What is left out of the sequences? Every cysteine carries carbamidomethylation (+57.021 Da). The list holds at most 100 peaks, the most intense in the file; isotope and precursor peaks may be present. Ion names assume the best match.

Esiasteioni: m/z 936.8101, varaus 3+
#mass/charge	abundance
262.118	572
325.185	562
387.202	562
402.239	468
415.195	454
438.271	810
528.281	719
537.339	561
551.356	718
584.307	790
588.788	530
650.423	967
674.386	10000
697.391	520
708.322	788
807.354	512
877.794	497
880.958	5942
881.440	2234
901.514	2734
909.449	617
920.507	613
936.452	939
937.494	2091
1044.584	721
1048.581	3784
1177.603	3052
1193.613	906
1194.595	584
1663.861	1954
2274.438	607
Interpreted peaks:
* 674.386 = y6
* 1048.581 = y10
* 901.514 = y9
* 650.423 = b7
* 438.271 = b5
* 528.281 = int(PGPYI)
* 551.356 = b6
* 262.118 = int(FN)
* 325.185 = int(AGPV)
* 415.195 = int(PGPY)
Peptide call: IAGPVIVEDTCLCFNAFGGLPGPYIK, tentative
Precursor neutral mass: 2807.408 Da

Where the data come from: The sample was taken from Nematostella vectensis. Protein cleavage by trypsin. Instrument = Q Exactive. Fragments with a clear isotope pattern were recalculated as singly charged ions.